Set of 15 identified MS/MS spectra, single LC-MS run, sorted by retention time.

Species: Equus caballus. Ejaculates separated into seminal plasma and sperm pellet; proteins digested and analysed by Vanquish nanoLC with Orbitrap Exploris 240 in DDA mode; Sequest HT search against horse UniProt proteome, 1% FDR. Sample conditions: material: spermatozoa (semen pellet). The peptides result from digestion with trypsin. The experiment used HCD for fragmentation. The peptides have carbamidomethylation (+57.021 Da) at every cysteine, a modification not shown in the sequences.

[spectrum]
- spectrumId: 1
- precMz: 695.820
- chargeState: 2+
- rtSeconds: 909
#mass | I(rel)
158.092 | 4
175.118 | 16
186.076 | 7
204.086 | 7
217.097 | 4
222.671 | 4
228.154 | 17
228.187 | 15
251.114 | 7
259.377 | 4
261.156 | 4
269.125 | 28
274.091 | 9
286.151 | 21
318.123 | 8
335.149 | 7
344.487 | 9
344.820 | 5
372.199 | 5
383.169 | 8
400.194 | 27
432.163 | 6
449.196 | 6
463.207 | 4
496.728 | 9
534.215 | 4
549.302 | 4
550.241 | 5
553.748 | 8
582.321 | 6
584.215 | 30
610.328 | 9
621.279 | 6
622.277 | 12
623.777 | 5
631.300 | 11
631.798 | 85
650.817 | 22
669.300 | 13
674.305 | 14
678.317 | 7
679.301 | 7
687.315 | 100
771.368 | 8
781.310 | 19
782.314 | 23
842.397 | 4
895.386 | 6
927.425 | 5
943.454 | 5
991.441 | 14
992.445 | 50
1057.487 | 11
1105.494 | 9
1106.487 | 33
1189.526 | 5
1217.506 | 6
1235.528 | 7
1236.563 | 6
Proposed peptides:
  ERNPICATNCR - very high, 99%
Calculated mass: 1389.6242 Da
Intensity explained: 39%
Cleavages seen: 9 of 10
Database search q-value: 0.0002
Order not shown by the fragments: P4-I5
Peaks accounted for: 158.092 y1-NH3, 175.118 y1, 269.125 b2-NH3, 286.151 b2, 318.123 y2-NH3, 335.149 y2, 372.199 a3, 383.169 b3-NH3, 400.194 b3, 432.163 y3-NH3, 449.196 y3, 463.207 b8-NH3(2+), 550.241 y4, 610.328 b5, 621.279 y5, 631.300 y10(2+), 687.315 precursor-NH3(2+), 781.310 y6, 991.441 y8, 1105.494 y9

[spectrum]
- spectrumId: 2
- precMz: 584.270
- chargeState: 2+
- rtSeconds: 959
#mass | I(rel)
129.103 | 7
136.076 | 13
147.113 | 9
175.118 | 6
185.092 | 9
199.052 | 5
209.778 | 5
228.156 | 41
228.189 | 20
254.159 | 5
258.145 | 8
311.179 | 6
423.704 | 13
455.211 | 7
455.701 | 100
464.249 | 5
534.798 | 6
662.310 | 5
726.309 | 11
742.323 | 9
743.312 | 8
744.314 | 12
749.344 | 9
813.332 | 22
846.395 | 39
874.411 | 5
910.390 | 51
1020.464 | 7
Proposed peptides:
  SGIPSM[+15.9949]DSTTR - very high, 99%
Calculated mass: 1166.5238 Da
Intensity explained: 63%
Cleavages seen: 5 of 10
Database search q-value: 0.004
Order not shown by the fragments: S1-I3, M6-D7, S8-T10
Peaks accounted for: 175.118 y1, 185.092 PS internal, 258.145 b3, 423.704 y8-CH4SO(2+), 455.701 y8(2+), 464.249 y4, 662.310 y6-CH4SO, 726.309 y6, 749.344 y7-CH4SO, 813.332 y7, 846.395 y8-CH4SO, 910.390 y8

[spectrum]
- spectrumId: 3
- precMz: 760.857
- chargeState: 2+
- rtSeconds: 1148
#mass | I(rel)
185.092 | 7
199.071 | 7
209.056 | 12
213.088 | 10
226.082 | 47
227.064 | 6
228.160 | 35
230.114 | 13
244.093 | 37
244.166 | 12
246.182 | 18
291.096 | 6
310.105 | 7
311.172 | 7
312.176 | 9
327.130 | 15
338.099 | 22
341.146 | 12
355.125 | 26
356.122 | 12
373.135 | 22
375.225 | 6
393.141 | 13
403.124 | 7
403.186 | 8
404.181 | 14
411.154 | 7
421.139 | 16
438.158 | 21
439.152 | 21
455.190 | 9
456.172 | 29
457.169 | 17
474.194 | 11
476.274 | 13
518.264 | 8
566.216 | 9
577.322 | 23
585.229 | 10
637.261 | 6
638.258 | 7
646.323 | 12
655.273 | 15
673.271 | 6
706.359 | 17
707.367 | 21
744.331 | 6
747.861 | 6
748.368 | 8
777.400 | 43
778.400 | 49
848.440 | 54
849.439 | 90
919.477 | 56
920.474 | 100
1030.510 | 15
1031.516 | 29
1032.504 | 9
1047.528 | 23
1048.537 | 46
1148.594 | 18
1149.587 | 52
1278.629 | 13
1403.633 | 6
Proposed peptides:
  ENETQAAAETTEVK - very high, 99%
Calculated mass: 1519.7002 Da
Intensity explained: 37%
Cleavages seen: 11 of 13
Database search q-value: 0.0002
Order not shown by the fragments: E1-N2, V13-K14
Peaks accounted for: 226.082 b2-H2O, 227.064 b2-NH3, 244.093 b2, 246.182 y2, 355.125 b3-H2O, 373.135 b3, 375.225 y3, 403.186 AETT internal, 456.172 b4-H2O, 476.274 y4, 577.322 y5, 655.273 b6-H2O, 673.271 b6, 706.359 y6, 777.400 y7, 848.440 y8, 919.477 y9, 1030.510 y10-NH3, 1047.528 y10, 1148.594 y11

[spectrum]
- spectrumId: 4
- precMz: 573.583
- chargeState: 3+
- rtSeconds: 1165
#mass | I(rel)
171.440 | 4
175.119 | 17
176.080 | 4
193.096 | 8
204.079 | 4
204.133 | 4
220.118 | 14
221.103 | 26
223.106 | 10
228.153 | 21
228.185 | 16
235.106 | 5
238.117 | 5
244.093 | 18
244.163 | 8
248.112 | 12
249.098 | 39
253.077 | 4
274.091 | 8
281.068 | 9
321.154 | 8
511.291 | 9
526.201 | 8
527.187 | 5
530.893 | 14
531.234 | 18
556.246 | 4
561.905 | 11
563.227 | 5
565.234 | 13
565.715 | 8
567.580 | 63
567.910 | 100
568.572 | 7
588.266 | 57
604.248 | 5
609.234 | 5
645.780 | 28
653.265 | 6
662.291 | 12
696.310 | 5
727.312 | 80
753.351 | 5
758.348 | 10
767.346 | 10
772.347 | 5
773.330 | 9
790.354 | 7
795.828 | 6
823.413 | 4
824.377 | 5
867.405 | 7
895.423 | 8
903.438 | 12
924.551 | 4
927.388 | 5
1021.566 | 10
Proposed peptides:
  QHYDCTRADSFYR - very high, 99%
Calculated mass: 1717.7267 Da
Intensity explained: 58%
Cleavages seen: 6 of 12
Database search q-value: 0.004
Order not shown by the fragments: C5-R7, A8-Y12
Peaks accounted for: 175.119 y1, 235.106 SF internal, 248.112 b2-H2O, 249.098 b2-NH3, 321.154 y2-NH3, 526.201 b4-H2O, 527.187 b4-NH3, 530.893 y12(3+), 565.234 b9-H2O(2+), 565.715 b9-NH3(2+), 567.580 precursor-H2O(3+), 567.910 precursor-NH3(3+), 588.266 y9(2+), 609.234 b10-NH3(2+), 645.780 y10(2+), 727.312 y11(2+), 758.348 y6

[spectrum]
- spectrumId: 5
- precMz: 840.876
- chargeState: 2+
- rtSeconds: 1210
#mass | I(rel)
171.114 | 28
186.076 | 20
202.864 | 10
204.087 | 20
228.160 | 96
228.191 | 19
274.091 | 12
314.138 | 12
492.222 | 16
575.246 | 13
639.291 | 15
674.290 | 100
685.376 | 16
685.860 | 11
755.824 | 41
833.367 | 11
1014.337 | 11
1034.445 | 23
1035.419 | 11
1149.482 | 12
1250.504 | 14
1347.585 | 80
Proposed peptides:
  VAYPTDSNGHFCGQK - very high, 99%
Calculated mass: 1679.7362 Da
Intensity explained: 60%
Cleavages seen: 8 of 14
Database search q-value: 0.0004
Order not shown by the fragments: V1-A2, S7-N8, G9-H10, C12-K15
Peaks accounted for: 171.114 b2, 492.222 y4, 575.246 y10(2+), 639.291 y5, 674.290 y12(2+), 755.824 y13(2+), 833.367 y7, 1034.445 y9, 1149.482 y10, 1250.504 y11, 1347.585 y12

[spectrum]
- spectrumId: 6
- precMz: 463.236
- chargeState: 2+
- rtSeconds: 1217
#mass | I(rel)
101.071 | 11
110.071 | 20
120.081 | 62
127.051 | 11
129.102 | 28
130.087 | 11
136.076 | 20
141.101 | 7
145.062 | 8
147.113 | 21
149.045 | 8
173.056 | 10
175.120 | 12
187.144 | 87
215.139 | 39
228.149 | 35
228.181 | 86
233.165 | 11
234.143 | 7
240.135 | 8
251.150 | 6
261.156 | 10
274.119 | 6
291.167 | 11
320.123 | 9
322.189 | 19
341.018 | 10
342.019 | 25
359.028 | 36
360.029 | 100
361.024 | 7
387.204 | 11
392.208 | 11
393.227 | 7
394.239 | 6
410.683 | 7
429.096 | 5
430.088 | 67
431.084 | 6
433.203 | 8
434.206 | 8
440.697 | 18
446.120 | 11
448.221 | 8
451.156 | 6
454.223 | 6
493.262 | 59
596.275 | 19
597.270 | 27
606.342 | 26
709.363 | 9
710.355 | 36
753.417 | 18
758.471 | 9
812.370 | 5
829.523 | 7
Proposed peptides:
  GDFITTGSK - very high, 99%
Calculated mass: 924.4553 Da
Intensity explained: 26%
Cleavages seen: 7 of 8
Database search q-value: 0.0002
Order not shown by the fragments: G1-D2
Peaks accounted for: 120.081 imm. F, 129.102 y1-H2O, 130.087 y1-NH3, 145.062 a2, 147.113 y1, 173.056 b2, 234.143 y2, 291.167 y3, 320.123 b3, 392.208 y4, 433.203 b4, 454.223 precursor-H2O(2+), 493.262 y5, 606.342 y6, 753.417 y7

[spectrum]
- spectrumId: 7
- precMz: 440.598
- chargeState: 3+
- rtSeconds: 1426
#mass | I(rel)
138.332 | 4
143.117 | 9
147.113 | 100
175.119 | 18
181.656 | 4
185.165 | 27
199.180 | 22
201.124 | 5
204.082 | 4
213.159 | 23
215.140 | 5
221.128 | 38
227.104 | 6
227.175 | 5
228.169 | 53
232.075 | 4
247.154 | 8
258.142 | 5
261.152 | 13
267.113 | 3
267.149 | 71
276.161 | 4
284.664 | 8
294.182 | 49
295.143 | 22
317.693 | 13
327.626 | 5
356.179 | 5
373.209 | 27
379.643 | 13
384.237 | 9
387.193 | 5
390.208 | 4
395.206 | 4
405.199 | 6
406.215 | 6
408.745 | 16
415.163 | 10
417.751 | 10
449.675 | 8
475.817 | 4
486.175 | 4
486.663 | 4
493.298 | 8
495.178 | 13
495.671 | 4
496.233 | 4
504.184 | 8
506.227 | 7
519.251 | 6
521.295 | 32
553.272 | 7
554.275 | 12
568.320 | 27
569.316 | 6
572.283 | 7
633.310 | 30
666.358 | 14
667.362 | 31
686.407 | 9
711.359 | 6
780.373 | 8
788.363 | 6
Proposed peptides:
  RLNHLLSIPEK - very high, 99%
Calculated mass: 1318.7721 Da
Intensity explained: 28%
Cleavages seen: 7 of 10
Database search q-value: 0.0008
Order not shown by the fragments: R1-N3, L6-S7
Peaks accounted for: 147.113 y1, 258.142 y2-H2O, 261.152 b4(2+), 276.161 y2, 317.693 b5(2+), 356.179 y3-NH3, 373.209 y3, 384.237 b3, 408.745 b7-H2O(2+), 417.751 b7(2+), 493.298 a4, 521.295 b4, 686.407 y6

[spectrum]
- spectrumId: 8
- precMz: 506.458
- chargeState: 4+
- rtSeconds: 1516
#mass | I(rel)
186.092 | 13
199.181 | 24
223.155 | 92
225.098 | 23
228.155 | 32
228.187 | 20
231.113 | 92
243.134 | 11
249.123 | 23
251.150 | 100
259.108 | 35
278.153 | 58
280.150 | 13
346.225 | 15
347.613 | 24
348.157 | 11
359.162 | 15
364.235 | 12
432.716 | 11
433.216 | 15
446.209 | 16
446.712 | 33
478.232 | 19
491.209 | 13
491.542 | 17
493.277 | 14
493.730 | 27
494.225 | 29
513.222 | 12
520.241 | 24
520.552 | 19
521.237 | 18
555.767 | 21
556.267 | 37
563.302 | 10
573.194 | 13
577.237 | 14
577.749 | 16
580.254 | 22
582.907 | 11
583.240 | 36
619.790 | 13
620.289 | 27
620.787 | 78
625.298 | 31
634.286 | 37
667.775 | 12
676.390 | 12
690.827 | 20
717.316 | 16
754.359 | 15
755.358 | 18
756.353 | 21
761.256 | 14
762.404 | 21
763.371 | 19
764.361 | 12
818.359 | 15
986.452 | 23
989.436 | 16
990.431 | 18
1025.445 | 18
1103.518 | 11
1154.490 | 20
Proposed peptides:
  EFGMSHCGMPATHCCLK - high, 90%
Calculated mass: 2021.8039 Da
Intensity explained: 15%
Cleavages seen: 7 of 16
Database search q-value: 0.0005
Order not shown by the fragments: E1-F2, G3-S5, C7-M9, P10-A11, C14-K17
Peaks accounted for: 249.123 a2, 259.108 b2-H2O, 359.162 y5(2+), 491.209 y12(3+), 491.542 y12(3+) iso1, 493.730 y8(2+), 580.254 y4, 582.907 y15(3+), 667.775 y11(2+), 717.316 y5, 818.359 y6, 986.452 y8

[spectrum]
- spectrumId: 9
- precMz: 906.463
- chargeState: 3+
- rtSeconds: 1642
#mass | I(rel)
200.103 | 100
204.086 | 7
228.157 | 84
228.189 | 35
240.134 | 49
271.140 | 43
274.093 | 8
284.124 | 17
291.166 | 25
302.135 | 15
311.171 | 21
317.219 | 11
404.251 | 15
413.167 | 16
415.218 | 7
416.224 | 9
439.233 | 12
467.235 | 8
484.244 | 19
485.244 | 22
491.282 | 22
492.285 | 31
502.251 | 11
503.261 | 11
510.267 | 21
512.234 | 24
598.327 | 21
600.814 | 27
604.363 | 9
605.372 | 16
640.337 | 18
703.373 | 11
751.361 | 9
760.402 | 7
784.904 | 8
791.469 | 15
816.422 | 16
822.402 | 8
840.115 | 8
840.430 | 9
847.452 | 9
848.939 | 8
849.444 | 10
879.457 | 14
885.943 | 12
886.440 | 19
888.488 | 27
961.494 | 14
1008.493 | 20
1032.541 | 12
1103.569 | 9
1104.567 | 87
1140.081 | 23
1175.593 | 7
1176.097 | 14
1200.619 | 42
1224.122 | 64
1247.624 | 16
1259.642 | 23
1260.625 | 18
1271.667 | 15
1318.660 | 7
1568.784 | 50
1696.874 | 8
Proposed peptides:
  AQAPAAPADEVKPAEAPAANSDQTVAVK - very high, 99%
Calculated mass: 2716.3668 Da
Intensity explained: 57%
Cleavages seen: 14 of 27
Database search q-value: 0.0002
Order not shown by the fragments: A1-Q2, P7-V11, P13-E15, S21-V25, A26-K28
Peaks accounted for: 200.103 b2, 240.134 APA internal, 271.140 b3, 284.124 PAD internal, 311.171 APAA internal, 317.219 y3, 413.167 PADE internal, 415.218 y8-H2O(2+), 439.233 b5, 510.267 b6, 512.234 PADEV internal, 600.814 y12(2+), 784.904 y16(2+), 816.422 y25(3+), 840.430 y17-NH3(2+), 847.452 y8, 848.939 y17(2+), 849.444 y17(2+) iso1, 961.494 y9, 1032.541 y10, 1103.569 y11, 1104.567 y22(2+), 1140.081 y23(2+), 1175.593 y24(2+), 1176.097 y24(2+) iso1, 1200.619 y12, 1224.122 y25(2+), 1259.642 y26(2+), 1271.667 y13, 1568.784 y16, 1696.874 y17

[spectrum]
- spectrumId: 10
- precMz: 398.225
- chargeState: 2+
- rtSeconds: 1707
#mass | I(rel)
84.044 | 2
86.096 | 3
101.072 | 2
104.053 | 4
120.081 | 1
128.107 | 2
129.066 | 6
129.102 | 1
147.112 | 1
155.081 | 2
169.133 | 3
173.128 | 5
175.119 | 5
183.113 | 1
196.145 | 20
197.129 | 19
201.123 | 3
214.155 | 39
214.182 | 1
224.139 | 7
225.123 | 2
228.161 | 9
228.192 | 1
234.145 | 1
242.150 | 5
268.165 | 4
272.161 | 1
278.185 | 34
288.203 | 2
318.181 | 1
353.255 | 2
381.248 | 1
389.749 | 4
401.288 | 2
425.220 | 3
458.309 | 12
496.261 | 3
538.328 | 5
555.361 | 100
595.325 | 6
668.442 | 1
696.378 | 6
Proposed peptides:
  VTVAFMK - high, 90%
Calculated mass: 794.4360 Da
Intensity explained: 10%
Cleavages seen: 5 of 6
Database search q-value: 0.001
Order not shown by the fragments: F5-M6
Peaks accounted for: 104.053 imm. M, 120.081 imm. F, 129.102 y1-H2O, 147.112 y1, 173.128 a2, 183.113 b2-H2O, 201.123 b2, 425.220 y3, 496.261 y4, 595.325 y5, 696.378 y6

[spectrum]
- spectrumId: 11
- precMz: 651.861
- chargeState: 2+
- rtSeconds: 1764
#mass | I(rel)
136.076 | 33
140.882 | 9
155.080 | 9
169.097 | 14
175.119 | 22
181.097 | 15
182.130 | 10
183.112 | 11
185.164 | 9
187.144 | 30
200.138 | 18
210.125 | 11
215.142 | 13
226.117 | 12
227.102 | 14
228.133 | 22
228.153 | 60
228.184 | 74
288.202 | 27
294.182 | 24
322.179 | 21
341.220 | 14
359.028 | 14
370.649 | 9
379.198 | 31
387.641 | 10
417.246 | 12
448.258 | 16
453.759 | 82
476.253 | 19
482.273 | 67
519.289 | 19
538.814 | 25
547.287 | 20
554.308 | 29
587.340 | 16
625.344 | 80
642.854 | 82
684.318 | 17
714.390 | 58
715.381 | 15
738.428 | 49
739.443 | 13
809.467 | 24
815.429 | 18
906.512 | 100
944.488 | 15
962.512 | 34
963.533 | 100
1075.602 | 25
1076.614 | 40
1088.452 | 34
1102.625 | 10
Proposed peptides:
  EPLGPALAHEIR - very high, 99%
Calculated mass: 1301.7092 Da
Intensity explained: 57%
Cleavages seen: 11 of 11
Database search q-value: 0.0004
Order not shown by the fragments: none
Peaks accounted for: 155.080 GP internal, 169.097 PA internal, 175.119 y1, 226.117 GPA internal, 227.102 b2, 288.202 y2, 322.179 b3-H2O, 379.198 b4-H2O, 417.246 y3, 453.759 y8(2+), 476.253 b5-H2O, 482.273 y9(2+), 538.814 y10(2+), 547.287 b6-H2O, 554.308 y4, 587.340 y11(2+), 625.344 y5, 642.854 precursor-H2O(2+), 738.428 y6, 809.467 y7, 906.512 y8, 963.533 y9, 1076.614 y10

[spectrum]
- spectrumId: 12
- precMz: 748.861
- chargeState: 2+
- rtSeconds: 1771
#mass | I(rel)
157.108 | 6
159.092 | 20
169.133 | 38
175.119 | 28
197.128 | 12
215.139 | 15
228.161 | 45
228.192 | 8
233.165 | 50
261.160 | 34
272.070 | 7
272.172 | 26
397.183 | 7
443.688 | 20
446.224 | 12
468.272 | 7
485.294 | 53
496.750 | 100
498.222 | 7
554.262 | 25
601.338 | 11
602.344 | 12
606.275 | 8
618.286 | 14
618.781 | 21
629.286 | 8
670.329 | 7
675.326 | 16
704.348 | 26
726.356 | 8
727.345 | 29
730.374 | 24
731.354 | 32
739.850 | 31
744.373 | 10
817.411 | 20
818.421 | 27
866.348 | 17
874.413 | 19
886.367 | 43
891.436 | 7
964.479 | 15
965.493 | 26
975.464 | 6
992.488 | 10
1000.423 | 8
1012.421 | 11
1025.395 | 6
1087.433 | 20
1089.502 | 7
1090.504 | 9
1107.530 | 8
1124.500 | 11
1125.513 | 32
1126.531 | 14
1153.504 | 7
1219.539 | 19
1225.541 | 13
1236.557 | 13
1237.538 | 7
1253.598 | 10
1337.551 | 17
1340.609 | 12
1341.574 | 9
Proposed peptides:
  FLEDTFGSDGRPR - very high, 99%
Calculated mass: 1495.7056 Da
Intensity explained: 49%
Cleavages seen: 9 of 12
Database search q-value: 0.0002
Order not shown by the fragments: G7-D9, G10-R11
Peaks accounted for: 157.108 y1-H2O, 175.119 y1, 233.165 a2, 261.160 b2, 272.172 y2, 446.224 y8(2+), 468.272 y4-NH3, 485.294 y4, 496.750 y9(2+), 554.262 y10(2+), 606.275 b5, 618.781 y11(2+), 670.329 y6-NH3, 675.326 y12(2+), 726.356 y7-H2O, 727.345 y7-NH3, 739.850 precursor-H2O(2+), 744.373 y7, 874.413 y8-NH3, 891.436 y8, 975.464 y9-NH3, 992.488 y9, 1012.421 b9, 1089.502 y10-H2O, 1090.504 y10-NH3, 1107.530 y10, 1219.539 y11-NH3, 1225.541 b11, 1236.557 y11

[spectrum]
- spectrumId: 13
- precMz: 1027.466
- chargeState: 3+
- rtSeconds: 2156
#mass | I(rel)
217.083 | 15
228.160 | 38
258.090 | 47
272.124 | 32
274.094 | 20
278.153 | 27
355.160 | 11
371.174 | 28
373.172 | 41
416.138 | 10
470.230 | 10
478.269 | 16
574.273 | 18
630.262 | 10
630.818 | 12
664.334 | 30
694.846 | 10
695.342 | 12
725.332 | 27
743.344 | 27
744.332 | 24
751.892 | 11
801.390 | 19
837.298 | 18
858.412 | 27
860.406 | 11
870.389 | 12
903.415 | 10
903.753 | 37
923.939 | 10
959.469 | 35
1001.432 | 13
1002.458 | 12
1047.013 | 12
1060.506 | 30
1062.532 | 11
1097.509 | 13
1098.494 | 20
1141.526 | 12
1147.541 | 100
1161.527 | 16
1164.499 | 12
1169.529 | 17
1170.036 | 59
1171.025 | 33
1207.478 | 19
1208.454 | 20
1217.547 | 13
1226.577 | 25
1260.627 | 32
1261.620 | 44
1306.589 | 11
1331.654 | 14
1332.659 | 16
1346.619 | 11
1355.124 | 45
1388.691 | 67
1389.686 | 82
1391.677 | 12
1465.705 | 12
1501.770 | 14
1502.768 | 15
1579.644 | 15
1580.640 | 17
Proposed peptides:
  VGDTPCIGSGGYADNDIGAISTTGHGESIMK - very high, 99%
Calculated mass: 3079.3863 Da
Intensity explained: 64%
Cleavages seen: 20 of 30
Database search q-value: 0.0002
Order not shown by the fragments: V1-D3, G8-S9, A13-D16, G26-E27, S28-I29, M30-K31
Peaks accounted for: 217.083 DT internal, 258.090 PC internal, 272.124 b3, 278.153 y2, 355.160 b4-H2O, 371.174 PCI internal, 373.172 b4, 470.230 b5, 478.269 y4, 574.273 y11(2+), 630.262 b6, 630.818 y12(2+), 664.334 y6, 694.846 y14(2+), 695.342 y14(2+) iso1, 725.332 b7-H2O, 743.344 b7, 801.390 y7, 858.412 y8, 959.469 y9, 1001.432 b11, 1060.506 y10, 1097.509 y22(2+), 1147.541 y11, 1164.499 b12, 1169.529 y24(2+), 1260.627 y12, 1261.620 y12 iso1, 1331.654 y13, 1332.659 y13 iso1, 1388.691 y14, 1389.686 y14 iso1, 1501.770 y15, 1502.768 y15 iso1, 1579.644 b16, 1580.640 b16 iso1

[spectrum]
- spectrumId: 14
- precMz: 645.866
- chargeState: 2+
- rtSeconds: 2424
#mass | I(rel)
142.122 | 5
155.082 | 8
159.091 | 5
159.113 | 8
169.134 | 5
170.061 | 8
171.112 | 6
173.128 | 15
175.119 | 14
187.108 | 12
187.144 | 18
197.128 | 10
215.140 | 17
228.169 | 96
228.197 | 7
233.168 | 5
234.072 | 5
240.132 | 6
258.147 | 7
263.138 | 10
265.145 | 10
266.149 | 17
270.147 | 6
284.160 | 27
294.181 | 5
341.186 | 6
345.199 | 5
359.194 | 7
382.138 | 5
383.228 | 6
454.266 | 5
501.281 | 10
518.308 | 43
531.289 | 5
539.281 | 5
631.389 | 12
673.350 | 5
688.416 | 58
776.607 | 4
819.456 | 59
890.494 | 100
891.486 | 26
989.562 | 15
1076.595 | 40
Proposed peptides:
  LTSVAMGIPFVR - very high, 99%
Calculated mass: 1289.7166 Da
Intensity explained: 64%
Cleavages seen: 8 of 11
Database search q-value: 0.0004
Order not shown by the fragments: L1-T2, P9-V11
Peaks accounted for: 159.113 SV-CO internal, 171.112 VA internal, 175.119 y1, 187.108 SV internal, 187.144 a2, 197.128 b2-H2O, 215.140 b2, 240.132 SVA-H2O internal, 258.147 SVA internal, 284.160 b3-H2O, 359.194 TSVA internal, 383.228 b4-H2O, 454.266 b5-H2O, 501.281 y4-NH3, 518.308 y4, 631.389 y5, 688.416 y6, 819.456 y7, 890.494 y8, 989.562 y9, 1076.595 y10

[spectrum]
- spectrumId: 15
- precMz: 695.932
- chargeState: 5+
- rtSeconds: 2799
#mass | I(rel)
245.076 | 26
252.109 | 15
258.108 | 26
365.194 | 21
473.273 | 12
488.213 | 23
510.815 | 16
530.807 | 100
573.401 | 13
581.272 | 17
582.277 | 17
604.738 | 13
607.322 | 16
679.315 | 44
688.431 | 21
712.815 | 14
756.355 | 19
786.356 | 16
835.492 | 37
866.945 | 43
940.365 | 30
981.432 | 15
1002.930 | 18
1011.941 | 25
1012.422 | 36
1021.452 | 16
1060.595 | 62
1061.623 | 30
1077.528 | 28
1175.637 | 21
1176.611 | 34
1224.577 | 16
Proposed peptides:
  HNLSEDEDTAQFHQVSDSFLDPQFDLSLLK - high, 90%
Calculated mass: 3474.6216 Da
Intensity explained: 55%
Cleavages seen: 9 of 29
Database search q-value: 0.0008
Order not shown by the fragments: H1-N2, S4-E5, D6-D8, T9-L20, P22-Q23, L26-K30
Peaks accounted for: 245.076 ED internal, 252.109 b2, 365.194 b3, 473.273 y8-H2O(2+), 488.213 DPQF internal, 530.807 y9(2+), 573.401 y5, 581.272 b5, 688.431 y6, 835.492 y7, 940.365 b8, 1011.941 b18-H2O(2+), 1012.422 b18-NH3(2+), 1060.595 y9, 1175.637 y10